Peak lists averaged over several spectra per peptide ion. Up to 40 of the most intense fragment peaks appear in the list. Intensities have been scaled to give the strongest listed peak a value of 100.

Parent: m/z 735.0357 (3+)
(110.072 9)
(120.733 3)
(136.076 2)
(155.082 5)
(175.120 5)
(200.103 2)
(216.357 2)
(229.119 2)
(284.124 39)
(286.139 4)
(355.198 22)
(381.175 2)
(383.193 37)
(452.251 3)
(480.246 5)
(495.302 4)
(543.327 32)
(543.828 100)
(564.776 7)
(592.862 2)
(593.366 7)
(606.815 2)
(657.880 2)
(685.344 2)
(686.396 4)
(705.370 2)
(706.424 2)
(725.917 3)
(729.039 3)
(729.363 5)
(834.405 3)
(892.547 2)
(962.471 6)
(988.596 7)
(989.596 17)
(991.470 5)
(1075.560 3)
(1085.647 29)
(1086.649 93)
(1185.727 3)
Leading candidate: QEDRFTTIHIQELAC(+57.02)VSR
Confidence: 90%
Also possible: none in contention
Mods: carbamidomethylation on C15
Molecular formula: C93H151N29O31S
Share of listed intensity explained: 11%
Protein match: DNA-directed RNA polymerase subunit beta (rpoB, P0A8V2)
Organism: Escherichia coli
Explained peaks:
* 110.072 = Imm-H
* 175.120 = y1
* 564.776 = b9^2
* 606.815 = y10^2
* 685.344 = b11^2
* 705.370 = y6
* 729.039 = p-H2O^3
* 729.363 = p-NH3^3
* 834.405 = y7
* 962.471 = y8
* 991.470 = b8
* 1075.560 = y9

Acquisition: Organism of origin: Escherichia coli. Acquired with HCD fragmentation.